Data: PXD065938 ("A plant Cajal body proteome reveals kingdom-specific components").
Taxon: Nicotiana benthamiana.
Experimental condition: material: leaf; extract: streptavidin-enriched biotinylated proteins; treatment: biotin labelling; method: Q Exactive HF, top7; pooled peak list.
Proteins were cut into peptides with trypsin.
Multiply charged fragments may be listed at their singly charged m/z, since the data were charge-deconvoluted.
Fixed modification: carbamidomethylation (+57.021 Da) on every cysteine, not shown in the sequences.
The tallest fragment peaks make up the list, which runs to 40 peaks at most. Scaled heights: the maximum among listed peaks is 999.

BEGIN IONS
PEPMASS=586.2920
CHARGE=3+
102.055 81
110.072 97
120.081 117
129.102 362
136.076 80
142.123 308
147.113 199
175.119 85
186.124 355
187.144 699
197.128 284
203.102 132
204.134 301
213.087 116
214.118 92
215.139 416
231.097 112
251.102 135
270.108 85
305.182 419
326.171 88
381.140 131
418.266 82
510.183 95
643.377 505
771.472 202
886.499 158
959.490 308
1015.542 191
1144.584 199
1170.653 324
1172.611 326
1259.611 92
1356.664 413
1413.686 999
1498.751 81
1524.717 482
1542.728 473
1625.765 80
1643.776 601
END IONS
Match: ITEGPDEEDKPQITGK, 99%
Molecular formula: C74H121N19O30
Mass error: +0.9 ppm
Backbone bonds with an ion: 14 of 15
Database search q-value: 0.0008
Fragment annotation: 102.055 Imm-E, 129.102 y1-H2O, 147.113 y1, 186.124 y2-H2O, 187.144 a2, 197.128 b2-H2O, 203.102 TE-CO internal, 204.134 y2, 213.087 PD internal, 215.139 b2, 231.097 TE internal, 270.108 GPD internal, 305.182 y3, 326.171 b3-H2O, 418.266 y4, 643.377 y6, 771.472 y7, 886.499 y8, 1015.542 y9, 1144.584 y10, 1259.611 y11, 1356.664 y12, 1413.686 y13, 1524.717 y14-H2O, 1542.728 y14, 1625.765 y15-H2O, 1643.776 y15